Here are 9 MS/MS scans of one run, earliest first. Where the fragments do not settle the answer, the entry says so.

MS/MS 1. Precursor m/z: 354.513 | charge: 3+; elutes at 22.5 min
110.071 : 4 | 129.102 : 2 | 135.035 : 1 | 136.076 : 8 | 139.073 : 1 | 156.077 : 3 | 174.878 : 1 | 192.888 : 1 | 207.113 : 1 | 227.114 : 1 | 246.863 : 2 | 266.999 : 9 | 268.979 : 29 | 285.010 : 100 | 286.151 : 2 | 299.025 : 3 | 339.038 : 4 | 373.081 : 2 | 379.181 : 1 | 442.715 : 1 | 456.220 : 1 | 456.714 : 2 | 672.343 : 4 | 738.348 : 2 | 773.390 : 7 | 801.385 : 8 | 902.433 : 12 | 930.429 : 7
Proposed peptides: {"RERETEEL": 0.80, "something unlisted": 0.20}
Peak identities: b(2)+ +RE at 286.151, b(5)+ +RET at 672.343, b(6)+ +E at 801.385, b(7)+ +E at 930.429, b(7)-H2O++ at 456.714, a(6)+ at 773.390, a(7)+ at 902.433

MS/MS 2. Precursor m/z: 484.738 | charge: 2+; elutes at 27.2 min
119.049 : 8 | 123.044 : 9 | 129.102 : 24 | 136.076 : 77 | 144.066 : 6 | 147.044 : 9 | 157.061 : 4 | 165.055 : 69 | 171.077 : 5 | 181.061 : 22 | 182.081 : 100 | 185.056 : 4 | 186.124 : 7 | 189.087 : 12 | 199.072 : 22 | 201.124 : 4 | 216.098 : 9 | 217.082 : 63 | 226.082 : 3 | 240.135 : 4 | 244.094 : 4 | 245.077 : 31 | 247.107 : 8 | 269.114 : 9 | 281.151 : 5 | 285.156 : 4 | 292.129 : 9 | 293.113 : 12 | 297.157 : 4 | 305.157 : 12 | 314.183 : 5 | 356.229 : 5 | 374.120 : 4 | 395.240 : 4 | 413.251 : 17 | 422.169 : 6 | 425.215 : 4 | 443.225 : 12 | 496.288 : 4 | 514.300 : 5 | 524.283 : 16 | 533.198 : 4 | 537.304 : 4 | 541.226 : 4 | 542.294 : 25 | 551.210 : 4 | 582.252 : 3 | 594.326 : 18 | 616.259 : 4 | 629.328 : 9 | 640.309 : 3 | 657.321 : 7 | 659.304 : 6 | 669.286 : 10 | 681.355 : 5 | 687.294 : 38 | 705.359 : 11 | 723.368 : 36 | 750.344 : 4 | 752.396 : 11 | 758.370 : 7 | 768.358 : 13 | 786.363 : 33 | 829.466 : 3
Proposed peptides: no confident match
Seems to contain ions of: DEEGKGAVY (2+, m/z 484.22): y(1)+ at 182.081, b(2)+ at 245.077, y(2)+ at 281.151, b(3)+ at 374.120, y(5)+ at 537.304, y(6)+ at 594.326, b(6)+ at 616.259, b(7)+ at 687.294, y(7)+ at 723.368, b(8)+ at 786.363

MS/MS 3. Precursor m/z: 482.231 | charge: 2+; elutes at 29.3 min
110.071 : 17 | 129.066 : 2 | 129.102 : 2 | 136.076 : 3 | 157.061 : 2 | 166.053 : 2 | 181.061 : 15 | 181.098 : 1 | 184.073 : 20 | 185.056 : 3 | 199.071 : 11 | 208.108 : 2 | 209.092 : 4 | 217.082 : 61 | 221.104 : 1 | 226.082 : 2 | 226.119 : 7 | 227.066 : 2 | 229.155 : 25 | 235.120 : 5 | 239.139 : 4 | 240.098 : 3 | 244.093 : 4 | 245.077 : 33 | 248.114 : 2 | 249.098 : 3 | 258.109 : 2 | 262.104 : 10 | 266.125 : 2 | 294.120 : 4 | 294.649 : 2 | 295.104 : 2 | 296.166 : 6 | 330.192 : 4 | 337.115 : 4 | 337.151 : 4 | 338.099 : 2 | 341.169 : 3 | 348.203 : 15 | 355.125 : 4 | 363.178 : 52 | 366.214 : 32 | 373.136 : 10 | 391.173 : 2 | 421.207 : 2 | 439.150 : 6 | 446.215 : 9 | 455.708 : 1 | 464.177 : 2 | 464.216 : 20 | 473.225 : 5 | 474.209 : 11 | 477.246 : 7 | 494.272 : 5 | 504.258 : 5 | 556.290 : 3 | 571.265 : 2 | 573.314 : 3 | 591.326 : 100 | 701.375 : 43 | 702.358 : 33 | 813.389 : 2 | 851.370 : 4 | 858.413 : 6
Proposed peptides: {"DEQPQHPL": 0.90}
Bond coverage: 5 of 7
Protein: Phosphatidylethanolamine-binding protein 1 (PEBP1, P30086)
Peak identities: y(2)+ +PL at 229.155, y(3)+ +H at 366.214, y(4)+ +Q at 494.272, y(5)+ +P at 591.326, y(5)++ at 296.166, b(2)+ +DE at 245.077, b(3)+ +Q at 373.136, y(3)-H2O+ at 348.203, y(4)-NH3+ at 477.246, y(6)-NH3+ at 702.358, b(2)-H2O+ at 227.066, b(3)-H2O+ at 355.125, a(2)+ at 217.082, precursor-H2O++ at 473.225, internal-QP at 226.119, internal-HP at 235.120, internal-EQ-H2O at 240.098, internal-EQ at 258.109, internal-QH at 266.125, internal-PQH at 363.178, imm H at 110.071

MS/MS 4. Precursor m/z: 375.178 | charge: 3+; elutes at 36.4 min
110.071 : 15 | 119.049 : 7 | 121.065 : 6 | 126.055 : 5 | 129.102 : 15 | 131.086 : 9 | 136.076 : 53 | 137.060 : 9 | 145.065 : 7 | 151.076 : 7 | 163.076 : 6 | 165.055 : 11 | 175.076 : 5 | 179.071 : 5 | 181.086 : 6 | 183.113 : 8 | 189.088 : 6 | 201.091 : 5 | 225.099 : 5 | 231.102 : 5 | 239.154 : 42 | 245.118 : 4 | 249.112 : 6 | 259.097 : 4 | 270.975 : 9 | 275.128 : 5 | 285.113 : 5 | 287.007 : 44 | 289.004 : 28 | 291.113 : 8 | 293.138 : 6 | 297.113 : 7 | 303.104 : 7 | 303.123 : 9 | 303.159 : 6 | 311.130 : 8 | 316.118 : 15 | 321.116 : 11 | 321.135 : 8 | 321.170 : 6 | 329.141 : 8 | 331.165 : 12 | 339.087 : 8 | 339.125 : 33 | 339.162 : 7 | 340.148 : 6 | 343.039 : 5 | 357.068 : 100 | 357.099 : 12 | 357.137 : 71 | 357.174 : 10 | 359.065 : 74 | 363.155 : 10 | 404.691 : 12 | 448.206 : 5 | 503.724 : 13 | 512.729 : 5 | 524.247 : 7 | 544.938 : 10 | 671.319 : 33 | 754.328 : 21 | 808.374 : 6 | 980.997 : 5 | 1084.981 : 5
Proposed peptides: {"VESHFRDAY": 0.98}
Bond coverage: 5 of 8
Protein: Mechanosensitive cation channel TMEM63A (TMEM63A, O94886)
Peak identities: y(4)+ at 524.247, y(5)+ +F at 671.319, y(6)+ +H at 808.374, y(6)++ at 404.691, y(7)++ +S at 448.206, y(8)++ +E at 512.729, y(8)-H2O++ at 503.724, imm H at 110.071, imm Y at 136.076

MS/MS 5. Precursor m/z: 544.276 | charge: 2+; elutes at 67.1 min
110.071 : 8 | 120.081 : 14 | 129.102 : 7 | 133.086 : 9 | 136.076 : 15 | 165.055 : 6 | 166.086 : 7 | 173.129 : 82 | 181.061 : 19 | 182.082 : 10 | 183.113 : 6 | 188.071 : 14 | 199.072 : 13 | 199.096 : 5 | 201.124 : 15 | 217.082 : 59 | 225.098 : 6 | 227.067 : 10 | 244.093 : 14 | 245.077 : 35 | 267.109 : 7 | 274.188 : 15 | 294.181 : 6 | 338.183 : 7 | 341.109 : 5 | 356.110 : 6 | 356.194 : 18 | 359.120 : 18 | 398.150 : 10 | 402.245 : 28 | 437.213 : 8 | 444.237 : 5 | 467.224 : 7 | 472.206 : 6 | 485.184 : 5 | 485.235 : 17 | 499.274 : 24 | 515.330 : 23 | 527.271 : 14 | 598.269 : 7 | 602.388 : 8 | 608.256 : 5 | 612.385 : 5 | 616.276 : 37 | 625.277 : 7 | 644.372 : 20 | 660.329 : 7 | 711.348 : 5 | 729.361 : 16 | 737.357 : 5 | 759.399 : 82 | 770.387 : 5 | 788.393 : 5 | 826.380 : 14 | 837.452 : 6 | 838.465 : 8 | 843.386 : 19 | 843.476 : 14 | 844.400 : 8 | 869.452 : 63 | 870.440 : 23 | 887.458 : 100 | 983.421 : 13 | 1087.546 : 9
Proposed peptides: {"EAVGAGVVEAW": 0.45, "something unlisted": 0.55}
Peak identities: y(6)+ at 660.329, y(8)+ +GA at 788.393, y(9)+ +V at 887.458, b(6)+ at 485.235, y(8)-H2O+ at 770.387, y(9)-H2O+ at 869.452, b(6)-H2O+ at 467.224, precursor+ at 1087.546
Another precursor seems to contribute: DENLMEHSL (2+, m/z 544.24): b(2)+ at 245.077, y(3)+ at 356.194, b(3)+ at 359.120, b(4)+ at 472.206, y(5)+ at 616.276, y(6)+ at 729.361

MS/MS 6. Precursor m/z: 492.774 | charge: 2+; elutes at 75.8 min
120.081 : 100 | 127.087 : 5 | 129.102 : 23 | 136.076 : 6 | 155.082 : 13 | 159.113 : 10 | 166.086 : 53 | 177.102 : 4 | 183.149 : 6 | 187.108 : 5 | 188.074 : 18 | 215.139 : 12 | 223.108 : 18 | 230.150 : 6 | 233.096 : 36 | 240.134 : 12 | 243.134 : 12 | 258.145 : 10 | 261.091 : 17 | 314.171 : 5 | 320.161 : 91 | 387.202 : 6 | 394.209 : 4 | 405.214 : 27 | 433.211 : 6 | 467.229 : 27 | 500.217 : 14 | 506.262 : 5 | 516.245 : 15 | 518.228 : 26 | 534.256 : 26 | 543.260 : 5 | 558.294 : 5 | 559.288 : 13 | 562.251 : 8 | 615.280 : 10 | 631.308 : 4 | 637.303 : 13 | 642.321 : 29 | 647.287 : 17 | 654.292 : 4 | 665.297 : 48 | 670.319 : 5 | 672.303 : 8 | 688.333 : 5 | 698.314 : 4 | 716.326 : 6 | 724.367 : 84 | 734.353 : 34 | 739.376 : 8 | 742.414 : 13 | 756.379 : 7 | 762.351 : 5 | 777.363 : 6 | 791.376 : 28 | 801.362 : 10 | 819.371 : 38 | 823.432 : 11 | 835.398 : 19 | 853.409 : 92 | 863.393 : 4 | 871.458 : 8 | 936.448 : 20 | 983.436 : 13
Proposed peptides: {"IEAIFTKY": 0.55, "something unlisted": 0.45}
Peak identities: y(4)+ at 558.294, y(6)+ +AI at 742.414, y(7)+ +E at 871.458, b(2)+ +IE at 243.134, b(3)+ +A at 314.171, a(2)+ at 215.139, imm F at 120.081, imm Y at 136.076
Another precursor seems to contribute: MEKEFPGF (2+, m/z 492.73): y(1)+ at 166.086, y(2)+ at 223.108, b(2)+ at 261.091, y(3)+ at 320.161, y(4)+ at 467.229, b(4)+ at 518.228, b(5)+ at 665.297, y(6)+ at 724.367, b(6)+ at 762.351, b(7)+ at 819.371, y(7)+ at 853.409

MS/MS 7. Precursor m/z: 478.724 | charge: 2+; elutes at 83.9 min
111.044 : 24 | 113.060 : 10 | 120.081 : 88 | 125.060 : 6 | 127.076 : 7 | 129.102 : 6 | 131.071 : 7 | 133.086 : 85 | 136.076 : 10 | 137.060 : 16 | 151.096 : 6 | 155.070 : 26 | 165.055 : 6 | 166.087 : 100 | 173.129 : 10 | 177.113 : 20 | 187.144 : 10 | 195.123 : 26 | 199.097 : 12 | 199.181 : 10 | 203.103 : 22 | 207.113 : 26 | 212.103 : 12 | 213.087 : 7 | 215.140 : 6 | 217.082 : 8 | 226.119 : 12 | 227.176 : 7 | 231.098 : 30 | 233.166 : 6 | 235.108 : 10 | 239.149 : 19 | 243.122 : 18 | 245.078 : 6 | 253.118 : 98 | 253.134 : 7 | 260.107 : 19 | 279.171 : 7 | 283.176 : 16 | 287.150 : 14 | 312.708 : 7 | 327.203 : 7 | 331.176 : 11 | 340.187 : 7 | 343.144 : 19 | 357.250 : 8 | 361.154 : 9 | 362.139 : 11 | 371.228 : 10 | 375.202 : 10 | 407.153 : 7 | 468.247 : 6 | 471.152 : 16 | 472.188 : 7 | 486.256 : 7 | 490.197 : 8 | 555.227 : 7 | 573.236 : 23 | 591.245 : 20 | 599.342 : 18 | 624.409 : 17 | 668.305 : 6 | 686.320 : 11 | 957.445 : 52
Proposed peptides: {"TEMQTISF": 0.98}
Bond coverage: 6 of 7
Protein: Collagen alpha-3(VI) chain (COL6A3, P12111)
Peak identities: y(1)+ +F at 166.087, y(2)+ +S at 253.118, b(2)+ +TE at 231.098, b(3)+ +M at 362.139, b(4)+ +Q at 490.197, b(5)+ +T at 591.245, y(2)-H2O+ at 235.108, b(2)-H2O+ at 213.087, b(4)-H2O+ at 472.188, b(5)-H2O+ at 573.236, b(6)-H2O+ at 686.320, a(2)+ at 203.103, internal-MQT-H2O at 343.144, internal-MQT at 361.154, imm F at 120.081

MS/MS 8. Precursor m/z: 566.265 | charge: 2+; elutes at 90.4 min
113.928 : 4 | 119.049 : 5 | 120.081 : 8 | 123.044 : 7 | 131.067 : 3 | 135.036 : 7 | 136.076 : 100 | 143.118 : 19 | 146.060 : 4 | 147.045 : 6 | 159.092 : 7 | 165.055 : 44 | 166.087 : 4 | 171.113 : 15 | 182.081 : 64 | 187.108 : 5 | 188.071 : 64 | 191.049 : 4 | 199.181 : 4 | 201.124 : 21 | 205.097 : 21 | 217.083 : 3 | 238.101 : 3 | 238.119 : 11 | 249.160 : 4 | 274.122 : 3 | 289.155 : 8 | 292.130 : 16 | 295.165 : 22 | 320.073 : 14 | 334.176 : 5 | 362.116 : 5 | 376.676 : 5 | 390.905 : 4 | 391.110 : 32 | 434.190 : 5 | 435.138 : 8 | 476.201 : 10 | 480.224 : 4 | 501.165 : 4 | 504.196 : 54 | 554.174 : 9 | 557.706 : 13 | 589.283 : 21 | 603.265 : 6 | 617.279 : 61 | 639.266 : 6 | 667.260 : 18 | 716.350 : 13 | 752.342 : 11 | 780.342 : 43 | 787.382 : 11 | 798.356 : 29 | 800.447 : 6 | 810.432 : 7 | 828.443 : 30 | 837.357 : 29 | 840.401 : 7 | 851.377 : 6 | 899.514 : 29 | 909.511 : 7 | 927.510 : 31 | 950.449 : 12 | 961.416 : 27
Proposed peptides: none found

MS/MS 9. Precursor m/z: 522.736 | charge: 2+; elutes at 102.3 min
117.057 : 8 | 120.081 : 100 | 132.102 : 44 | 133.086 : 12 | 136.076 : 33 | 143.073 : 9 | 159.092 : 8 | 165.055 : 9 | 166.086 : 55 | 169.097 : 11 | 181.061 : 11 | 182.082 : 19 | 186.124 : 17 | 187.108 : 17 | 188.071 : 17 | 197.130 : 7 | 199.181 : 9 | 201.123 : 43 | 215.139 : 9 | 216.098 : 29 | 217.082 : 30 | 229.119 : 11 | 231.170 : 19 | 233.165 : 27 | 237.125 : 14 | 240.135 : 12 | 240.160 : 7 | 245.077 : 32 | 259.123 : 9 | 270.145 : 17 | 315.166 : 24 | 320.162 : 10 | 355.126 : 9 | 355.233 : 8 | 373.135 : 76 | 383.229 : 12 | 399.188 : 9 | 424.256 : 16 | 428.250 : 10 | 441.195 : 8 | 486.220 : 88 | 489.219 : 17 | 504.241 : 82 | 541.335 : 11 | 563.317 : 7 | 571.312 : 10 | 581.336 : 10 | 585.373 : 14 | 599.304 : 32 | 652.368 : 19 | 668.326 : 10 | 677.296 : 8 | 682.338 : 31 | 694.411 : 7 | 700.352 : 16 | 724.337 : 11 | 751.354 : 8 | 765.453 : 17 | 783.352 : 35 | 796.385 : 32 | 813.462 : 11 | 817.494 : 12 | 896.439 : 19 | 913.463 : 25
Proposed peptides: none found
Seems to contain ions of: DEQLLTNVL (2+, m/z 522.78): y(1)+ at 132.102, y(2)+ at 231.170, b(2)+ at 245.077, b(3)+ at 373.135, b(4)+ at 486.220, b(5)+ at 599.304, b(6)+ at 700.352, b(8)+ at 913.463

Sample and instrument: This one is from Homo sapiens. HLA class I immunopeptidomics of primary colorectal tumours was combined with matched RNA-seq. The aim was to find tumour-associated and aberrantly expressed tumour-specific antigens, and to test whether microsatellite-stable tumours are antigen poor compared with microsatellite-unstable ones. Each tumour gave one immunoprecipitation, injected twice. Sample details: material: primary tumor tissue (large intestine); clinical group: colorectal adenocarcinoma; extract: HLA class I peptides (W6/32 immunoprecipitation). The peptides were measured without protease digestion. Acquisition was done on Orbitrap Ascend.